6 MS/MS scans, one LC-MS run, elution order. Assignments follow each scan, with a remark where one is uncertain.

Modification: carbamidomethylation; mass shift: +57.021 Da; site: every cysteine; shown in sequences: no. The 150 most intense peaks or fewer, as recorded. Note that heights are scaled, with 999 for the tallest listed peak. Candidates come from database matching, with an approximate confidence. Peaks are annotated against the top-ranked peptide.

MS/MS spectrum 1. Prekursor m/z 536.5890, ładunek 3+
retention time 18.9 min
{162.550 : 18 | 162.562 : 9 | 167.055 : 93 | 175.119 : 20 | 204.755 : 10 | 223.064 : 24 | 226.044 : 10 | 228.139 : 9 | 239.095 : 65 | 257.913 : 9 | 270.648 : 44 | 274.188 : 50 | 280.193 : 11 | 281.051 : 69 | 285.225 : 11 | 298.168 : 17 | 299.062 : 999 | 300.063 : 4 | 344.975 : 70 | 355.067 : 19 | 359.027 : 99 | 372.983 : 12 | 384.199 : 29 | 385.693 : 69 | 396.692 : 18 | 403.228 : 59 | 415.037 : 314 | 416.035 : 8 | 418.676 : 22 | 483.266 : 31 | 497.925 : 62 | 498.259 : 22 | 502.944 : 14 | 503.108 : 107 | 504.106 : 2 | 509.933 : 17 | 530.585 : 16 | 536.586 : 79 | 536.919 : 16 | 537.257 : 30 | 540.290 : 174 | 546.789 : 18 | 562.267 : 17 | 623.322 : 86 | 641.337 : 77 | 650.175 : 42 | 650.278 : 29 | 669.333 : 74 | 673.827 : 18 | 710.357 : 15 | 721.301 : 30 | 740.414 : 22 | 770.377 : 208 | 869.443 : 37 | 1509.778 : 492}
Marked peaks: 175.119 y1 +R, 274.188 y2 +V, 403.228 y3 +E, 540.290 y4 +H, 270.648 y4^2, 669.333 y5 +E, 770.377 y6 +T, 385.693 y6^2, 869.443 y7 +V, 384.199 b4-98, 483.266 b5-98, 641.337 b7-98, 721.301 b7-18, 740.414 b8-98, 530.585 precursor-18^3, 536.586 precursor^3, 536.919 precursor^3 13C, 537.257 precursor^3 13C2
Candidate sequences: {"RTGS(ph)VGTVTEHEVR": "75%", "RT(ph)GSVGTVTEHEVR": "20%"}

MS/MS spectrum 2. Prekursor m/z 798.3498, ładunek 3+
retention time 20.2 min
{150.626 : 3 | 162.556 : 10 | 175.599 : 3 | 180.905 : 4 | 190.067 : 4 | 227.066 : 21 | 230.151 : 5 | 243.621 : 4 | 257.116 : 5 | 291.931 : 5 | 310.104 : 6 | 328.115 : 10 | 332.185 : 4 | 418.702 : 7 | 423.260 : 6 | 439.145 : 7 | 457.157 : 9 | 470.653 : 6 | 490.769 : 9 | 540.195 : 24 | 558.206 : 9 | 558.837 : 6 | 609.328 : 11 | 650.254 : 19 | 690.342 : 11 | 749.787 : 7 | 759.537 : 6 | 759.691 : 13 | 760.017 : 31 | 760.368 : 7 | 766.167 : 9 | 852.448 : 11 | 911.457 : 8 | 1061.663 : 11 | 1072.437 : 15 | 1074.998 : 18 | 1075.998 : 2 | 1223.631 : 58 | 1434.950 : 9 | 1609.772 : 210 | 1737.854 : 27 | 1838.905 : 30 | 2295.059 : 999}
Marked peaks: 423.260 y3 +YIK, 609.328 y5 +GE, 852.448 y7 +KD, 490.769 y8^2 +K, 1223.631 y11 +GGE, 1609.772 y15, 1737.854 y16 +K, 1838.905 y17 +T, 690.342 y19^3 +TE, 911.457 y17-17^2, 227.066 b2-98, 328.115 b3-98, 457.157 b4-98, 558.206 b5-98, 1072.437 b10-98, 1074.998 b20-98^2
Candidate sequences: {"(ac)-S(ph)DTETKPSSDGGEKKDGEYIK": "60%", "(ac)-SDT(ph)ETKPSSDGGEKKDGEYIK": "25%", "something else": "15%"}

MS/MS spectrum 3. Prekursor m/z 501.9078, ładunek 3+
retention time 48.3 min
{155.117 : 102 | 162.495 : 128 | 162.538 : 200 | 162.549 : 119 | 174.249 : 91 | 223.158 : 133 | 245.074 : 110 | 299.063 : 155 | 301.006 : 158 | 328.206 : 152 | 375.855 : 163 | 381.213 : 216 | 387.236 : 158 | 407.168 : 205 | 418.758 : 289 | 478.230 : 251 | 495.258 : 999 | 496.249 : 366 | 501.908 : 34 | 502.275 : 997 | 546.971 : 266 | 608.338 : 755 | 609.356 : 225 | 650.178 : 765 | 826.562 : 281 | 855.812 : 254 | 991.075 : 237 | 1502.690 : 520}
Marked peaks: 381.213 y3 +SFK, 495.258 y4 +N, 608.338 y5 +L, 478.230 y4-17, 407.168 b3-17, 501.908 precursor^3
Candidate sequences: {"KKS(ph)LDDELNSFK": "90%"}
Precursor error: -0.1 ppm | Order taken from the database: K1-E7, S10-K12

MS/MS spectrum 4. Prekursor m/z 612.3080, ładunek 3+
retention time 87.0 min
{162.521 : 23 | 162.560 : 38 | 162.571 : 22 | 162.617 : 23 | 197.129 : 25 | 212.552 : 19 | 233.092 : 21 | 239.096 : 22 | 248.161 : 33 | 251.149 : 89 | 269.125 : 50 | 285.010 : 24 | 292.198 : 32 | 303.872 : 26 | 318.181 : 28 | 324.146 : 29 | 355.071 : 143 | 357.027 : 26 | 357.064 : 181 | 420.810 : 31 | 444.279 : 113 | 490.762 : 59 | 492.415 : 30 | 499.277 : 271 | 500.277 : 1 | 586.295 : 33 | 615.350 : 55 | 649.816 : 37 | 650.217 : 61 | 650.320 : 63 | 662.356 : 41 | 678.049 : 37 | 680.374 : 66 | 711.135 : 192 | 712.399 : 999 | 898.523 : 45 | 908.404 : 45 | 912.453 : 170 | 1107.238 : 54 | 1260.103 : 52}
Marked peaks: 248.161 y2 +TK, 444.279 y4 +PV, 615.350 y6 +GN, 712.399 y7 +P, 251.149 b2 +HL, 680.374 b6, 662.356 b6-18, 912.453 b8-98, 197.129 PV internal, 269.125 PGN internal
Candidate sequences: {"HLLTSQYS(ph)LPGNPVTK": "75%", "HLLTSQY(ph)SLPGNPVTK": "5%", "something else": "20%"}

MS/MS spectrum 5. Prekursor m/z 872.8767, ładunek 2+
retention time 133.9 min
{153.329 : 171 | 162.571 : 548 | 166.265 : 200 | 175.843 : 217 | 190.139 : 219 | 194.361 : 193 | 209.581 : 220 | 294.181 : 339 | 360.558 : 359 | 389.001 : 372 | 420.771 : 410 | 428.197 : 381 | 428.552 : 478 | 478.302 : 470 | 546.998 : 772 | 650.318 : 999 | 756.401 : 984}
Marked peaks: 294.181 y2 +FK, 478.302 y4 +IA, 756.401 y6 +YD
Candidate sequences: {"SSLSNS(ph)GEFYDIAFK": "25%", "SSLS(ph)NSGEFYDIAFK": "20%", "S(ph)SLSNSGEFYDIAFK": "10%", "something else": "45%"}

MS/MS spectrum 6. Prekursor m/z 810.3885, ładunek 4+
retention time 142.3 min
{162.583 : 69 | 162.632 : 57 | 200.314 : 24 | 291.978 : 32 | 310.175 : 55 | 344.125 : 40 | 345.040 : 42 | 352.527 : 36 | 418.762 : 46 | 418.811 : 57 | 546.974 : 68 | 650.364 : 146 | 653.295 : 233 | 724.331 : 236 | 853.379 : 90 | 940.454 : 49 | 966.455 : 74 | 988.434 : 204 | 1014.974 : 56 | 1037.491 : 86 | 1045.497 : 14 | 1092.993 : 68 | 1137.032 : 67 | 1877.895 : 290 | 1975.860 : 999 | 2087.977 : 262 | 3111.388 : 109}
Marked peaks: 310.175 y2 +YK, 653.295 y5 +PMD, 724.331 y6 +A, 853.379 y7 +E, 966.455 y8 +L, 1037.491 y9 +A, 1975.860 b17, 988.434 b17^2, 1137.032 b20^2 +LLA, 1877.895 b17-98, 1092.993 b19-17^2, 344.125 PMD internal
Candidate sequences: {"VTQRELSNEHVTES(ph)VADLLALEAPMDYK": "30%", "VTQRELS(ph)NEHVTESVADLLALEAPMDYK": "30%", "VTQRELSNEHVT(ph)ESVADLLALEAPMDYK": "15%", "VT(ph)QRELSNEHVTESVADLLALEAPMDYK": "15%"}

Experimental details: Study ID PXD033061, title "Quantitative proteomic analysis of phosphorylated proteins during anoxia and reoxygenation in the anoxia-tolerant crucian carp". Taxon: Carassius carassius. Protease: trypsin. These spectra were measured on Q Exactive.